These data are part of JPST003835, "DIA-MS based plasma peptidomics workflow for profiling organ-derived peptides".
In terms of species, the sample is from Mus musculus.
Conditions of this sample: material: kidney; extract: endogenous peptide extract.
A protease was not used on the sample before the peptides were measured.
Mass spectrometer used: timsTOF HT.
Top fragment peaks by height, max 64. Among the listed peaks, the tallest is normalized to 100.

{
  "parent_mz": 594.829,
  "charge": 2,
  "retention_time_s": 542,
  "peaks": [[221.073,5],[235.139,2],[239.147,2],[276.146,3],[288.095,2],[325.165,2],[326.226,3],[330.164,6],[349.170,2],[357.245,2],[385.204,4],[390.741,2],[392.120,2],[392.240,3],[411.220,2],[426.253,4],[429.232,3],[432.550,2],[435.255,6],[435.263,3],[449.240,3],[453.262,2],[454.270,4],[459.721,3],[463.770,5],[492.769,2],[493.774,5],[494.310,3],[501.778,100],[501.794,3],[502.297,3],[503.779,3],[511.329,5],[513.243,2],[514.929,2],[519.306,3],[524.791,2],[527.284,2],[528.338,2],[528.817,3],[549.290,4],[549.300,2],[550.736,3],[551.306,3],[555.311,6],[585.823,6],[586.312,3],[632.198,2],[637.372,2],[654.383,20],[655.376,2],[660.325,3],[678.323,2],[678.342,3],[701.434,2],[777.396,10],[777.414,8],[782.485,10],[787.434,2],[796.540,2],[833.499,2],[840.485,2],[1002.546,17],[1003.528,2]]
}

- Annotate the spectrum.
  501.778 = y9++, 654.383 = internal-PKVETV, 1002.546 = y9, 777.396 = y7, 555.311 = internal-PKVET, 330.164 = internal-VET, 585.823 = parent-H2O++, 221.073 = y2, 511.329 = b5, 549.290 = y5, 586.312 = parent-NH3++, 551.306 = y10++, 660.325 = y6-H2O, 519.306 = b10-H2O++, 429.232 = internal-VETV, 349.170 = y3, 678.323 = y6, 840.485 = b8, 492.769 = y9-H2O++

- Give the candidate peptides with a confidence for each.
  SVPKVETVKSD, 99%